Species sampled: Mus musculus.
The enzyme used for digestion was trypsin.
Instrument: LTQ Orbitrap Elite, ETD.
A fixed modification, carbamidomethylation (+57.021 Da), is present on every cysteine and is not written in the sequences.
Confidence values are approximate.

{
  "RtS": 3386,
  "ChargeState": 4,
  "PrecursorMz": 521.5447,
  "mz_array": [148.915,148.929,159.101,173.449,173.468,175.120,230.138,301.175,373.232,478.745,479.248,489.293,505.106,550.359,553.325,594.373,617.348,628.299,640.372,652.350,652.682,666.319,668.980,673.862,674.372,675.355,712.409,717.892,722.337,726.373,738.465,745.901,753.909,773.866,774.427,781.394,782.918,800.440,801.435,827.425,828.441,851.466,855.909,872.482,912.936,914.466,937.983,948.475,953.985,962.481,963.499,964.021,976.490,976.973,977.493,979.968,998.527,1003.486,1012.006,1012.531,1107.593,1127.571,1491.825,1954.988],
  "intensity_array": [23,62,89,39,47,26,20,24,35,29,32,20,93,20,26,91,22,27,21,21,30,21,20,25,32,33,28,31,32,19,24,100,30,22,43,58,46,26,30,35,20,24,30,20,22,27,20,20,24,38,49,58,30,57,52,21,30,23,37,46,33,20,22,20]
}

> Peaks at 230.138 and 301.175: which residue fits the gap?
The interval measures 71.037 and matches alanine (A), residue mass 71.037.

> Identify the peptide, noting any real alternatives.
LQVVHQEQQAAPRPALAAR
Chance of being right: 0.99

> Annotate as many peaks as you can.
745.901 (z14^2); 594.373 (c5); 159.101 (z1); 1107.593 (c9); 800.440 (c14^2); 553.325 (z11^2); 175.120 (y1); 673.862 (c12^2); 851.466 (c7); 301.175 (z3); 617.348 (z12^2); 230.138 (z2); 489.293 (z10^2)

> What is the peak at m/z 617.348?
The peak at m/z 617.348 is the ion z12^2, which here means the last 12 residues (QQAAPRPALAAR), charge 2+.

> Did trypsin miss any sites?
Missed cleavages: none.

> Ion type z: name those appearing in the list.
z1, z2, z3, z10, z11, z12 and z14.